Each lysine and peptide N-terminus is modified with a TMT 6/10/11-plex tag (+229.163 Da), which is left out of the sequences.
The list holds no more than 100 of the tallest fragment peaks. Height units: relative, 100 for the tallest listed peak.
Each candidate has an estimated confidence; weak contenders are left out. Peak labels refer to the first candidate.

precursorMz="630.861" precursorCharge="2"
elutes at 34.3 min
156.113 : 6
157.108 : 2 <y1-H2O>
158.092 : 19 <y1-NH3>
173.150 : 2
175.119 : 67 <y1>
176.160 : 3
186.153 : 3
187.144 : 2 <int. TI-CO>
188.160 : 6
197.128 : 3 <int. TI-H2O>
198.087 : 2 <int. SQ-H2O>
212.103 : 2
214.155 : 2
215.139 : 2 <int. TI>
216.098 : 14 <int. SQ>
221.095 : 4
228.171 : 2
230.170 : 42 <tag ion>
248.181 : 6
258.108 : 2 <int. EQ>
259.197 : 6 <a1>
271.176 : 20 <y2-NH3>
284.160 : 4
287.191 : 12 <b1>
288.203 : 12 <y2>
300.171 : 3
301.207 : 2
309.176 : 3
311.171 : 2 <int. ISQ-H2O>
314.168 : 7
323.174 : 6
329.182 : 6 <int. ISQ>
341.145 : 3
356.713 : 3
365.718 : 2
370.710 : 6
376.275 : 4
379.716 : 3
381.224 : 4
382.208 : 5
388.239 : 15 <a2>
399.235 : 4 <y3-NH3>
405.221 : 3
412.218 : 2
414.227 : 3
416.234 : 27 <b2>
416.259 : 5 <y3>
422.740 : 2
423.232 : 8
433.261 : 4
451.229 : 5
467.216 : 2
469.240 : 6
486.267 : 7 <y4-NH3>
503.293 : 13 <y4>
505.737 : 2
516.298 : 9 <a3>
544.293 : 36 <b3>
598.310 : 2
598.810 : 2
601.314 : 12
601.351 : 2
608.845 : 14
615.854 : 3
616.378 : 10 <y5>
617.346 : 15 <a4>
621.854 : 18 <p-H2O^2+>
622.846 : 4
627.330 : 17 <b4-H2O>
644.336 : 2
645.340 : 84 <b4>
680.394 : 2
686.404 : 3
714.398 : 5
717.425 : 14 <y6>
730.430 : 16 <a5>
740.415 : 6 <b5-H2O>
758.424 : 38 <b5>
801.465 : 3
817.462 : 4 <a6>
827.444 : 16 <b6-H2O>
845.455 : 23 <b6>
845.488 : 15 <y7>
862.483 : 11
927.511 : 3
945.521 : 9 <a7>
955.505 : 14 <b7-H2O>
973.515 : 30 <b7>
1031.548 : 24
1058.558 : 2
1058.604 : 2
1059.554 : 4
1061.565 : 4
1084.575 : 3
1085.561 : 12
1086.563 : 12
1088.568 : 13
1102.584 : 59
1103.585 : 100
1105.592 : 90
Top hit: GEQTISQLR 99%
Calculated mass: 1259.7037 Da | Share of listed intensity explained: 56% | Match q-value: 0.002 | Order not fixed by the main ion series: none

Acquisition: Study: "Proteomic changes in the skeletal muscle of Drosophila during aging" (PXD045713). This one is from Drosophila melanogaster. The sample: run type: fraction series; strain: w1118; material: thorax (skeletal muscle), male; mixed conditions: age 1 week and 8 weeks; fraction: 7. Enzyme used for proteolysis: trypsin. Tandem mass spectra were obtained on Orbitrap Fusion by means of HCD fragmentation.